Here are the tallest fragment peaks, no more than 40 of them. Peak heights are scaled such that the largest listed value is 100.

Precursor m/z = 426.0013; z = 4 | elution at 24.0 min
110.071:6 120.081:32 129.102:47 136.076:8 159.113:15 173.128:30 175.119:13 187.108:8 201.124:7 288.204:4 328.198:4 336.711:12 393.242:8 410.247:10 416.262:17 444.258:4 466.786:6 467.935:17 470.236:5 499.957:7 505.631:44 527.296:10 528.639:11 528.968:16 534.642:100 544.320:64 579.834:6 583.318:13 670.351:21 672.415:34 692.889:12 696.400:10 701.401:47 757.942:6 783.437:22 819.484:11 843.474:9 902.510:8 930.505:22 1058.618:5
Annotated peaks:
* 120.08 = imm(F)
* 159.11 = a2
* 173.13 = SL-CO internal
* 175.12 = y1
* 187.11 = b2
* 201.12 = SL internal
* 288.20 = y2
* 328.20 = y5-NH3^2+
* 336.71 = y5^2+
* 410.25 = y6^2+
* 416.26 = y3
* 444.26 = SLSR internal
* 466.79 = y7^2+
* 467.94 = y11^3+
* 470.24 = SRPE internal
* 505.63 = y12^3+
* 527.30 = y4-NH3
* 534.64 = y13^3+
* 544.32 = y4
* 579.83 = y9^2+
* 672.42 = y5
* 692.89 = y11-NH3^2+
* 701.40 = y11^2+
* 757.94 = y12^2+
* 819.48 = y6
Assignment: VSLSRPELFKQQLR 99%
Intensity explained: 71%
From protein: Phosphoenolpyruvate-protein phosphotransferase (Amuc_1756, B2UML8)
Order not fixed by the main ion series: S4-R5, P6-E7

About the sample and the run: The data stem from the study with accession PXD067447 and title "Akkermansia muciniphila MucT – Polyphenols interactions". Sampled organism(s): Akkermansia muciniphila ATCC BAA-835. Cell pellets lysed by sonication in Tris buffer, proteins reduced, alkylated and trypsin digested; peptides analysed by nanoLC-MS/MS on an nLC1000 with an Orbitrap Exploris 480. Sample conditions: strain: MucT (ATCC BAA-835); material: cells; medium: basal medium; treatment: vehicle control; time: 12 h. Peptides were produced with trypsin as the protease. Acquisition details: instrument Orbitrap Exploris 480, fragmentation HCD.